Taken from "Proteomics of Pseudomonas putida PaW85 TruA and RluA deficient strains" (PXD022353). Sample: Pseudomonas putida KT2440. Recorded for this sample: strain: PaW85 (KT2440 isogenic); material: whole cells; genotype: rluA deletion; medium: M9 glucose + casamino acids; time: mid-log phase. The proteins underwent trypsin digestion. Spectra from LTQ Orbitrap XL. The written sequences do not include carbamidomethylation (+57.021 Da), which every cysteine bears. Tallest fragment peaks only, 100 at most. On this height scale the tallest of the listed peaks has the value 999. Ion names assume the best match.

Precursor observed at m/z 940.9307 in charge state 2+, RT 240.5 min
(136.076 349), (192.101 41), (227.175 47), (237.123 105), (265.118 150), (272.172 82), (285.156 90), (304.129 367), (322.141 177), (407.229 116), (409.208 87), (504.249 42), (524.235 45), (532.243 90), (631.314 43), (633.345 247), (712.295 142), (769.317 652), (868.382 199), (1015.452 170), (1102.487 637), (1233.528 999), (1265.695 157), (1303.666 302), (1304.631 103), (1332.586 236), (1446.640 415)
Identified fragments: 136.076 [imm Y] | 237.123 [a2] | 265.118 [b2] | 285.156 [int GLN] | 304.129 [b3-H2O] | 322.141 [b3] | 409.208 [y3] | 524.235 [y4] | 532.243 [b5-NH3] | 631.314 [b6-NH3] | 712.295 [y6] | 769.317 [y7] | 868.382 [y8] | 1015.452 [y9] | 1102.487 [y10] | 1233.528 [y11] | 1332.586 [y12] | 1446.640 [y13]
Best candidate: YTGLNVMSFVGGMDFDK [0.99]
Share of listed intensity explained: 81% | Cleavages seen: 12 of 16 | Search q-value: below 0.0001 | Taxon: Pseudomonas putida | Order not shown by the fragments: Y1-T2, G12-M13, F15-K17